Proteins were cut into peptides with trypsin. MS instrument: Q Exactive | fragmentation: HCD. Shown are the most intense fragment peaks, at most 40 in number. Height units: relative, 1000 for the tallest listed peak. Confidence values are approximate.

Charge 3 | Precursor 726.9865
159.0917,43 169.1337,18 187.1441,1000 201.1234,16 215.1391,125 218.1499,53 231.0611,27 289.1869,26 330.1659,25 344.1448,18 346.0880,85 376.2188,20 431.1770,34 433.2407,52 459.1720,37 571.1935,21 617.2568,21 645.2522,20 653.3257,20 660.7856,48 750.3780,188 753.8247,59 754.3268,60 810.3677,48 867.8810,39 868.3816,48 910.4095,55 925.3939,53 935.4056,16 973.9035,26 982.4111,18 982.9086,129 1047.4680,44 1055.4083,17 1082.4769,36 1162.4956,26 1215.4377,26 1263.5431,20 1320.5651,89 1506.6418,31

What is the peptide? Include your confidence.
  TIDN[Deamidated]DLWGTDHC[Carbamidomethyl]PGYGSAAK | secure, 98%

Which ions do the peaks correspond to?
187.1441 [a2]; 750.3780 [y8]; 982.9086 [y18(2+)]; 215.1391 [b2]; 1320.5651 [y13]; 346.0880 [internal DN[Deamidated]D]; 754.3268 [y14(2+)+i]; 753.8247 [y14(2+)]; 910.4095 [y9]; 925.3939 [y17(2+)]; 218.1499 [y2]; 433.2407 [y5]; 868.3816 [y16(2+)+i]; 660.7856 [y13(2+)]; 810.3677 [y15(2+)]; 1047.4680 [y10]; 159.0917 [immonium W]; 867.8810 [y16(2+)]; 459.1720 [internal IDN[Deamidated]D]; 1506.6418 [y14]; 231.0611 [internal DN[Deamidated]]; 973.9035 [y18-18(2+)]; 289.1869 [y3]; 1162.4956 [y11]; 330.1659 [b3]; 653.3257 [y7]; 1263.5431 [y12]; 376.2188 [y4]; 344.1448 [internal IDN[Deamidated]]; 201.1234 [y2-17]

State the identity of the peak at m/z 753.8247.
Ion y14(2+) is the peak at m/z 753.8247: the last 14 residues (WGTDHCPGYGSAAK), charge 2+.

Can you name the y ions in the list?
y2, y3, y4, y5, y7, y8, y9, y10, y11, y12, y13, y14, y15, y16, y17 and y18.

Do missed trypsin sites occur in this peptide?
Missed cleavages: none.